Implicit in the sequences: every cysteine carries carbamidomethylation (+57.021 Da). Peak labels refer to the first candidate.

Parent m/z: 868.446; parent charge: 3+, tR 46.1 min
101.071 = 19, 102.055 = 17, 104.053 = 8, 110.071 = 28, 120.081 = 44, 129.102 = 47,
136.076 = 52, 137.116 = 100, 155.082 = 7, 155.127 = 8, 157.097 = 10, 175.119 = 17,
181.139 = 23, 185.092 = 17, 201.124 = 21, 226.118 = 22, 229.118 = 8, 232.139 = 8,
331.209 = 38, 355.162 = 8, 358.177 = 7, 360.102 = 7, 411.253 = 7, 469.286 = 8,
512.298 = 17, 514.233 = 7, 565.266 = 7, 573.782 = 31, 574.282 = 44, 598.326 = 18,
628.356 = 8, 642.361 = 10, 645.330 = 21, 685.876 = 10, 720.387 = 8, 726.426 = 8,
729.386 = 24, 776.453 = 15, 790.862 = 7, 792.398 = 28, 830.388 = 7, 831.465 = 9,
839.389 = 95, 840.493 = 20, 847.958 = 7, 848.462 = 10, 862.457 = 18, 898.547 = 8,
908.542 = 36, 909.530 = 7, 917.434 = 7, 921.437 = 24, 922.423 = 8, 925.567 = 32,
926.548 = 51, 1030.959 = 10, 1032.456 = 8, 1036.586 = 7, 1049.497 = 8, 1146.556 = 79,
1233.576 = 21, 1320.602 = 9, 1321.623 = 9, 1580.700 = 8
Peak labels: 175.12 y1 +R, 232.14 y2 +G, 331.21 y3 +V, 645.33 y6 +AQD, 792.40 y7 +F, 921.44 y8 +E, 1049.50 y9 +Q, 1146.56 y10 +P, 573.78 y10 2+, 1233.58 y11 +S, 1320.60 y12 +S, 790.86 y14 2+ +PY, 839.39 y15 2+ +P, 469.29 b4, 598.33 b5 +E, 726.43 b6 +K, 926.55 b8 +LS, 512.30 b9 2+ +P, 642.36 b11 2+ +PY, 685.88 b12 2+ +S, 729.39 b13 2+ +S, 1032.46 y9-NH3, 565.27 y10-NH3 2+, 830.39 y15-H2O 2+, 411.25 b7-H2O 2+, 908.54 b8-H2O, 909.53 b8-NH3, 720.39 b13-H2O 2+, 898.55 a8, 862.46 p-H2O 3+, 129.10 int. VG-CO, 157.10 int. VG, 185.09 int. SP, 201.12 int. LS, 226.12 int. PQ, 355.16 int. PQE, 358.18 int. PPY, 101.07 immonium Q, 102.06 immonium E, 120.08 immonium F, 136.08 immonium Y
Best hit: ARLQEKLSPPYSSPQEFAQDVGR (0.99)
Modifications: none
Formula: C114H179N33O37
Calculated monoisotopic mass: 2602.3140 Da
Share of listed intensity explained: 70%
Bond coverage: 15 of 22
Protein: Transcription intermediary factor 1-beta (TRIM28, Q13263)
Residues: 745-767
Protein's organism: Homo sapiens

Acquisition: Taxonomy: Homo sapiens. Sample details: strain: MCF-7; material: cell lysate; method: SILAC, Q Exactive; silac pair: MCF-7 vs MCF-7 control. For digestion, trypsin was used. Peptide fragmentation: HCD.